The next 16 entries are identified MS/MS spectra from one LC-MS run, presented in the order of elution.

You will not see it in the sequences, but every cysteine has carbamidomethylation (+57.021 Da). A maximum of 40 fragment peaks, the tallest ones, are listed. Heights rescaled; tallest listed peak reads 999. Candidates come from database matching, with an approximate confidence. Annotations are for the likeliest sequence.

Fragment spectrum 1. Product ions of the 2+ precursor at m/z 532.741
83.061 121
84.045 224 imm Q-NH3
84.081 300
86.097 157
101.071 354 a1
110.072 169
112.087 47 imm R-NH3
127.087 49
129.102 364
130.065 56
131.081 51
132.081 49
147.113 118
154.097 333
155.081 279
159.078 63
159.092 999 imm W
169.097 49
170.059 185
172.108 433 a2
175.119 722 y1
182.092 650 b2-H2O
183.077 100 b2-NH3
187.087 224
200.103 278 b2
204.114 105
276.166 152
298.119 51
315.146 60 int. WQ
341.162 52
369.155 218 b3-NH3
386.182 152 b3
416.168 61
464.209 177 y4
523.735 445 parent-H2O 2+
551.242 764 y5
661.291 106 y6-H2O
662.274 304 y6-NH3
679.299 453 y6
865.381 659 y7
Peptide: QAWQSSSDR
ID confidence: very strong, 99%
Share of listed intensity explained: 71%; Bonds covered: 5 of 8; Organism: Myxococcus xanthus; Measured neutral mass: 1063.467 Da

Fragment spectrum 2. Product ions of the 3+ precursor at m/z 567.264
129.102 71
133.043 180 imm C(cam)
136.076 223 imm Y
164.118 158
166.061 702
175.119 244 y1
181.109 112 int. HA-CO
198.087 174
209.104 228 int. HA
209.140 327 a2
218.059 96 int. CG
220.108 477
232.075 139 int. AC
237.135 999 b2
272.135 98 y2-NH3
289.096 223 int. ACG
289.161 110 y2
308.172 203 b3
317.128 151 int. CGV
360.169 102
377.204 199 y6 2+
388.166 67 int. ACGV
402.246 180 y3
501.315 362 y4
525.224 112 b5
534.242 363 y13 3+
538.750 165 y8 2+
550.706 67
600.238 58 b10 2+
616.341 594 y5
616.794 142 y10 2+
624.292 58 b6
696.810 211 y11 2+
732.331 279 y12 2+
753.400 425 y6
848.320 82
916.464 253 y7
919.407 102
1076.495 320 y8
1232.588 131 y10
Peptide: VHACGVCYHDVINR
ID confidence: very strong, 99%
Share of listed intensity explained: 79%; Bonds covered: 13 of 13; Organism: Myxococcus xanthus; Measured neutral mass: 1698.770 Da

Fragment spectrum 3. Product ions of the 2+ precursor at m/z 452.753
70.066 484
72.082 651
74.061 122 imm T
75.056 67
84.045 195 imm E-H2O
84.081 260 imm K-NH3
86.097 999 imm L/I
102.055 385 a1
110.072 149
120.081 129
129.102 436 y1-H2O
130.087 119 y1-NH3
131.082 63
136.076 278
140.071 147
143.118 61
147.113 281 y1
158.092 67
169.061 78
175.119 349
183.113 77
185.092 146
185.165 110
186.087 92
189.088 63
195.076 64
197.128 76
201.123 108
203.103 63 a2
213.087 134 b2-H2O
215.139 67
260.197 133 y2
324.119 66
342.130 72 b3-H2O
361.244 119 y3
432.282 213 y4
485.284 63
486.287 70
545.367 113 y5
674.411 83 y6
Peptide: ETELATLK
ID confidence: very strong, 99%
Share of listed intensity explained: 51%; Bonds covered: 6 of 7; Organism: Myxococcus xanthus; Measured neutral mass: 903.491 Da

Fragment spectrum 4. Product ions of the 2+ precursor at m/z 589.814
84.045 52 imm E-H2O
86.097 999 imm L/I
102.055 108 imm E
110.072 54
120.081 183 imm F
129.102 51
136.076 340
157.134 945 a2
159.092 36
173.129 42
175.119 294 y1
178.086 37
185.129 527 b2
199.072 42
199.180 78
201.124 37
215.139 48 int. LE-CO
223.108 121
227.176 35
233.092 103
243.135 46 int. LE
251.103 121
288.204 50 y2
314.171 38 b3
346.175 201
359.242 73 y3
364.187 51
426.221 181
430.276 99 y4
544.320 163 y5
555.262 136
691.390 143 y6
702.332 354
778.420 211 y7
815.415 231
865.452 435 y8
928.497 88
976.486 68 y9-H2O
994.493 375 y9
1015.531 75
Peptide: ALESSFNAAIR
ID confidence: very strong, 99%
Share of listed intensity explained: 67%; Bonds covered: 9 of 10; Organism: Myxococcus xanthus; Measured neutral mass: 1177.613 Da

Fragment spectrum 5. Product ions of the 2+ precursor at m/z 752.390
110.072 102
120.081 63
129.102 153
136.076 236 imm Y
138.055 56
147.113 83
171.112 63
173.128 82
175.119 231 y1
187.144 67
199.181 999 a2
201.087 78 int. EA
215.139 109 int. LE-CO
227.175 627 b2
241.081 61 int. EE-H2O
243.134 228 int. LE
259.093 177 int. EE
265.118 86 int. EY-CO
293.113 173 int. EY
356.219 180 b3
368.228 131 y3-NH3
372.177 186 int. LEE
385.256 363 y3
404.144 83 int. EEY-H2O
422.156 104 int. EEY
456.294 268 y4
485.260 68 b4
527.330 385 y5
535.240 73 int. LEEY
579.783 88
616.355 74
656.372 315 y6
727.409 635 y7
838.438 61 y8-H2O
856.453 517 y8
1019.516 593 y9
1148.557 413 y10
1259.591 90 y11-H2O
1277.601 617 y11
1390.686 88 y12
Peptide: ILEEYEAEAAPLR
ID confidence: very strong, 99%
Share of listed intensity explained: 91%; Bonds covered: 11 of 12; Organism: Myxococcus xanthus; Measured neutral mass: 1502.765 Da

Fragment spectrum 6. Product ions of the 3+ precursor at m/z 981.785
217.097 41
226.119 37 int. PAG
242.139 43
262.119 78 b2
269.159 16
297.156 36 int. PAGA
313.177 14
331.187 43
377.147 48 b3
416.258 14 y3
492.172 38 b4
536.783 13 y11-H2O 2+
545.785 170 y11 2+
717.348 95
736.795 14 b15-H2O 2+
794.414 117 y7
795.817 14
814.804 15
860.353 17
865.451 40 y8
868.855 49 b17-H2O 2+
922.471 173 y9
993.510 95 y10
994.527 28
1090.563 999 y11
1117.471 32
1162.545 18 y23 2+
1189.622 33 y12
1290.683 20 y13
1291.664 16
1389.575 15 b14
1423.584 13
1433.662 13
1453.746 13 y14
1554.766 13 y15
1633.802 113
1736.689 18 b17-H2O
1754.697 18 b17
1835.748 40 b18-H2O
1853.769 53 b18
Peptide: FNDDGAGCGSLSHATYTVPAGAGGTYQIR
ID confidence: very strong, 99%
Share of listed intensity explained: 81%; Bonds covered: 14 of 28; Organism: Myxococcus xanthus; Measured neutral mass: 2942.333 Da

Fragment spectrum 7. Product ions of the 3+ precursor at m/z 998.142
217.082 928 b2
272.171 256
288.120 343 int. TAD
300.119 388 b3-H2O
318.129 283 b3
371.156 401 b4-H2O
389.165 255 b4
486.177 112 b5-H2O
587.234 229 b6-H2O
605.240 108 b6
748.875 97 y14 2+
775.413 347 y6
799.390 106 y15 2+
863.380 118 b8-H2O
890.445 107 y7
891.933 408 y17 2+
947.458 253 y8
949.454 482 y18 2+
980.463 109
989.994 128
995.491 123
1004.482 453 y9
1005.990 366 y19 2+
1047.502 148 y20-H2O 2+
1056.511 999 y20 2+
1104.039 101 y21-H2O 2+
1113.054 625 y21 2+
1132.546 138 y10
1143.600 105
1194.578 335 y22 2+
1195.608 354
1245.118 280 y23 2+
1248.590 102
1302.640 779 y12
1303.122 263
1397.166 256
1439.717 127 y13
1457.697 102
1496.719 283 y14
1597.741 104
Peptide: SETADTYLTIDGQTGHGLQGGDCIEVVR
ID confidence: very strong, 99%
Share of listed intensity explained: 83%; Bonds covered: 19 of 27; Organism: Myxococcus xanthus; Measured neutral mass: 2991.404 Da

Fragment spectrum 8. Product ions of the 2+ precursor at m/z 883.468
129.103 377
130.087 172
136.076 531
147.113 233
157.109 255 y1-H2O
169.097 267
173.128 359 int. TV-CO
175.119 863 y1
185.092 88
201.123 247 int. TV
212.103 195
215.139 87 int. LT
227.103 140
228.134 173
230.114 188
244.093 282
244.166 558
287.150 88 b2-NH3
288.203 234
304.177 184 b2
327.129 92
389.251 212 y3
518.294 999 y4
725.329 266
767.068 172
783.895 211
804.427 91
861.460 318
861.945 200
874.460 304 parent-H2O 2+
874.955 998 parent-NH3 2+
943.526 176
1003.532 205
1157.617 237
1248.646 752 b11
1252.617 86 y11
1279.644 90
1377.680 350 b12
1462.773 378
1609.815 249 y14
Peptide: RFPLTVNTFGDELTR
ID confidence: strong, 90%
Share of listed intensity explained: 51%; Bonds covered: 6 of 14; Organism: Myxococcus xanthus; Measured neutral mass: 1764.921 Da

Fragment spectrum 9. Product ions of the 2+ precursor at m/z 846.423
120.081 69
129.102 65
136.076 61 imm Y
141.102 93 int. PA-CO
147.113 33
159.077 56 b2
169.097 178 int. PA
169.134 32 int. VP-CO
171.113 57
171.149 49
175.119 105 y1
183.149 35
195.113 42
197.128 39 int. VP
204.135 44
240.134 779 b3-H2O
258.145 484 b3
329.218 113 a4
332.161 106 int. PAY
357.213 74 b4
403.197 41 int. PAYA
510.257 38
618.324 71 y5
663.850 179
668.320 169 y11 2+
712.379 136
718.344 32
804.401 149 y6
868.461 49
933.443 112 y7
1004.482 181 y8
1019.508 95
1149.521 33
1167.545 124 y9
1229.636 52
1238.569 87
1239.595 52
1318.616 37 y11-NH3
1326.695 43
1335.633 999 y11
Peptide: ASVVPAYAEWSNLER
ID confidence: very strong, 99%
Share of listed intensity explained: 77%; Bonds covered: 9 of 14; Organism: Myxococcus xanthus; Measured neutral mass: 1690.831 Da

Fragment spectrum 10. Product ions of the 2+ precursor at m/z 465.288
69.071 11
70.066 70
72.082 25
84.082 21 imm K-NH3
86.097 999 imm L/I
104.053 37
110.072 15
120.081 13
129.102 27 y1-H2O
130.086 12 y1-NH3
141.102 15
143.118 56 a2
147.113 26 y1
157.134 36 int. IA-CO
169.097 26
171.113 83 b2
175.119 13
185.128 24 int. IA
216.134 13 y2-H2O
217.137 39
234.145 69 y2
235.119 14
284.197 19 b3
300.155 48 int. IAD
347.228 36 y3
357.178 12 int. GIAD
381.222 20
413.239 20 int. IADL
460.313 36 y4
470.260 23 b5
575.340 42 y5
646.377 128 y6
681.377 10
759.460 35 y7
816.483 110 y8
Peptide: LGIADLLSK
ID confidence: very strong, 99%
Share of listed intensity explained: 86%; Bonds covered: 8 of 8; Organism: Myxococcus xanthus; Measured neutral mass: 928.561 Da

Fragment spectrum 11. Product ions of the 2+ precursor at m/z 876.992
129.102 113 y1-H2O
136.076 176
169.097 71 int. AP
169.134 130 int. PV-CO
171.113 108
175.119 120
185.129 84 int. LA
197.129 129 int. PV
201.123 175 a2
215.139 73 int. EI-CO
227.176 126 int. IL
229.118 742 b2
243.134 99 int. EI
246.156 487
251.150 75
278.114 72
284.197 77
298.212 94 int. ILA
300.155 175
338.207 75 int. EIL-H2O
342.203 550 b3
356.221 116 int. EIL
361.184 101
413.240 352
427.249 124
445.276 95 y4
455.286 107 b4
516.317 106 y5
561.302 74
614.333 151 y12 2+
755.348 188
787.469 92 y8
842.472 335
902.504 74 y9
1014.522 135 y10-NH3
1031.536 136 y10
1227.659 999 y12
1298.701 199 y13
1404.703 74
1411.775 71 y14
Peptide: VEILAPVEDASLAAQVK
ID confidence: very strong, 99%
Share of listed intensity explained: 65%; Bonds covered: 9 of 16; Organism: Myxococcus xanthus; Measured neutral mass: 1751.969 Da
Apparently also in the isolation window: HLFGEGNPSVSVYNLGDPALTVDAR/3 at m/z 876.77, with 175.119 y1, 246.156 y2, 251.150 b2, 361.184 y3, 561.302 y5, 755.348 b7, 842.472 y8

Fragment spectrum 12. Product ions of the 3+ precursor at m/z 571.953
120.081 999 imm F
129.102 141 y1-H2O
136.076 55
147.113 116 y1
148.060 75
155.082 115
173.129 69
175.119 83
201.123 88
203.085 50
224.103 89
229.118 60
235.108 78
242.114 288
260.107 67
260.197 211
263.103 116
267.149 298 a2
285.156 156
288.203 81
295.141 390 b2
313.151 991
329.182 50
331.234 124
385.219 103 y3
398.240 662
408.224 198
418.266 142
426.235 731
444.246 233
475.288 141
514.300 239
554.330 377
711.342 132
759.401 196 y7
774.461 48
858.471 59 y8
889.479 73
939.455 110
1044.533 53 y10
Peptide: FFFDIDAVSSTVHTK
ID confidence: strong, 90%
Share of listed intensity explained: 28%; Bonds covered: 6 of 14; Organism: Myxococcus xanthus; Measured neutral mass: 1712.837 Da

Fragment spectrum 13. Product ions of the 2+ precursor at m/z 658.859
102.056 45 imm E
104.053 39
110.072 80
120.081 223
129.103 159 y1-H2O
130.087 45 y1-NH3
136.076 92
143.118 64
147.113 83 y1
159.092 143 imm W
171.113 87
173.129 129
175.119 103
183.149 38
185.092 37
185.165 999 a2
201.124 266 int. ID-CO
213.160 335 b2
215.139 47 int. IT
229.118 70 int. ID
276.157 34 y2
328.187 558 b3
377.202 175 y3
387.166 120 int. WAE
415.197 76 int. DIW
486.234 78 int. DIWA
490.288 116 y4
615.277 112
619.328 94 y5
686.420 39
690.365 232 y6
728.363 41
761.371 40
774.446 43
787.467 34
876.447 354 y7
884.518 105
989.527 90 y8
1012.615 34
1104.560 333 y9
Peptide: VIDIWAEITEK
ID confidence: very strong, 99%
Share of listed intensity explained: 77%; Bonds covered: 9 of 10; Organism: Myxococcus xanthus; Measured neutral mass: 1315.703 Da
Apparently also in the isolation window: KSLAFGLGLSDPTDLAIVR/3 at m/z 658.37, with 175.119 y1, 686.420 y6, 774.446 b8, 787.467 y7, 884.518 y8

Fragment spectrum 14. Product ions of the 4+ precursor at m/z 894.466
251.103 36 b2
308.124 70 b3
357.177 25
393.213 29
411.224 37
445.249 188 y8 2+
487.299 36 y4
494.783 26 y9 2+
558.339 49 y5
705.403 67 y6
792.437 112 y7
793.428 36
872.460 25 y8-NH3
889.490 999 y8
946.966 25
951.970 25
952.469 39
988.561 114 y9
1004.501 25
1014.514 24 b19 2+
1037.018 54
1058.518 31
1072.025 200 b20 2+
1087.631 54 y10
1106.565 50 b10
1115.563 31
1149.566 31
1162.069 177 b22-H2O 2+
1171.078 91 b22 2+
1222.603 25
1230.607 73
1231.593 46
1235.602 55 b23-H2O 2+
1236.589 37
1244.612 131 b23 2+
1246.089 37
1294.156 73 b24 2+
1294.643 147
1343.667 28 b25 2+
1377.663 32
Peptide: SYGLEVVMARPFNHLGAGQDPTFVVPSFAAQIR
ID confidence: strong, 90%
Share of listed intensity explained: 77%; Bonds covered: 13 of 32; Organism: Myxococcus xanthus; Measured neutral mass: 3573.835 Da

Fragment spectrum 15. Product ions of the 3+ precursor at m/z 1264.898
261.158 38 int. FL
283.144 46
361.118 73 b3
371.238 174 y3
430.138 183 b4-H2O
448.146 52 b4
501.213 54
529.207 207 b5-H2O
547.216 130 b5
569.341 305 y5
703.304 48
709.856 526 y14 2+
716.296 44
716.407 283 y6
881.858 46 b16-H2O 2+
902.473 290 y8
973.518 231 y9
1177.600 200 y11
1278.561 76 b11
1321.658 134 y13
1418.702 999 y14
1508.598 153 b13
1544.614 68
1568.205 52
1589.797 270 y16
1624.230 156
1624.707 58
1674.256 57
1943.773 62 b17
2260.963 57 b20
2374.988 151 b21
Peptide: DMNSVIEDMSRDDGNTYFLGNPGSGFAGEFPTPVR
ID confidence: strong, 90%
Share of listed intensity explained: 89%; Bonds covered: 16 of 34; Measured neutral mass: 3791.672 Da

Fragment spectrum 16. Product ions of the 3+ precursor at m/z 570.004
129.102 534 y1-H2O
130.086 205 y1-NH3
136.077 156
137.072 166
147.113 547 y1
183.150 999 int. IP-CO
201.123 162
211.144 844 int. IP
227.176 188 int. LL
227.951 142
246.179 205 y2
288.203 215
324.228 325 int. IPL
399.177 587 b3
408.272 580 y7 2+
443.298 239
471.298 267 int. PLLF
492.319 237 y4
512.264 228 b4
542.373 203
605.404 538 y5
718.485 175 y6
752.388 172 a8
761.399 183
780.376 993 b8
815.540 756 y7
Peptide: NFHIGPGGIPLLFVVK
ID confidence: very strong, 99%
Share of listed intensity explained: 85%; Bonds covered: 9 of 15; Organism: Myxococcus xanthus; Measured neutral mass: 1706.990 Da

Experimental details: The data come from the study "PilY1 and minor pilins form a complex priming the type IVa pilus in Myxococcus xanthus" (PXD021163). The sample material stems from Myxococcus xanthus DK 1622. Sample conditions: strain: DK1622 derivative. Proteins were proteolysed with trypsin. Acquired on Q Exactive.